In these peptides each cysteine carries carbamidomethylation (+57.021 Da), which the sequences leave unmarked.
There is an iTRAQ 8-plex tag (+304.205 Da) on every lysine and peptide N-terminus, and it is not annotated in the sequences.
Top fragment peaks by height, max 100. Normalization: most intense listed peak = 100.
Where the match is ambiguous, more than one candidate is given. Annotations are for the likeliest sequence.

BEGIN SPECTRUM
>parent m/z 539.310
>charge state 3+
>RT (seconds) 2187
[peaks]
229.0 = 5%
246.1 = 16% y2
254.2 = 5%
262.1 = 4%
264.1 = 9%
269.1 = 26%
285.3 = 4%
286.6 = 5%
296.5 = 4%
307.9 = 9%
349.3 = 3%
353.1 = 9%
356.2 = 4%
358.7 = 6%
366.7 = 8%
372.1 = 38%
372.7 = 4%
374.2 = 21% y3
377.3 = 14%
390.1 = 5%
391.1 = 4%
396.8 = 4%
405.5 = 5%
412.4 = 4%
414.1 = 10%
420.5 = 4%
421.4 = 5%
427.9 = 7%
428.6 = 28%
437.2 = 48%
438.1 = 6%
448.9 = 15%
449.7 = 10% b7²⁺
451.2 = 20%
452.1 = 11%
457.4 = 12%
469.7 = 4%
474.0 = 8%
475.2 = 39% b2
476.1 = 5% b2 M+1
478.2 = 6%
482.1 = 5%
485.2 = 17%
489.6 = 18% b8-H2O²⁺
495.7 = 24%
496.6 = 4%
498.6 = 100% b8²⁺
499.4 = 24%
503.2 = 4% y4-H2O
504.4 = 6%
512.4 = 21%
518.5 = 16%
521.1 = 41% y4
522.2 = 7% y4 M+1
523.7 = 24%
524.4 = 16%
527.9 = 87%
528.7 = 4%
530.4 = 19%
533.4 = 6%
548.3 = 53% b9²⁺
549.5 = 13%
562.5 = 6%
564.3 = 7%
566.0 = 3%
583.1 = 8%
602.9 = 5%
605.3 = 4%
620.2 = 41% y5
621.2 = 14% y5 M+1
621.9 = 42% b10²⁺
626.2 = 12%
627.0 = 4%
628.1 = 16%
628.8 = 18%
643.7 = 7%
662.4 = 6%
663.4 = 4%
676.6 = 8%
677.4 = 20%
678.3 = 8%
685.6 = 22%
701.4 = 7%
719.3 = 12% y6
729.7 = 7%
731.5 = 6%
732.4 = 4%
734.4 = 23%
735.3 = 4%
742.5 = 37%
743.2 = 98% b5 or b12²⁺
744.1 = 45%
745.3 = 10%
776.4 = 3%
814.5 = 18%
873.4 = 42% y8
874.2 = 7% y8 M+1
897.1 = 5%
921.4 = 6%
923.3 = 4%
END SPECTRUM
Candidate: AVPGNPGVVFQNI
How sure: 99%
Runners-up: none in contention
Mods: only the fixed ones | Theoretical neutral mass: 1614.9036 Da | Matched intensity: 37% | Stretches of unproven order: A1-V2, P3-N5, P6-G7, N12-I13

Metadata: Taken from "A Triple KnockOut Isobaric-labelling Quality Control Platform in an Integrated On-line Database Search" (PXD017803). Sample source (organism): Saccharomyces cerevisiae. enzyme=trypsin. Fragmentation type: CID. Expect fragment mass errors of up to 0.5 m/z.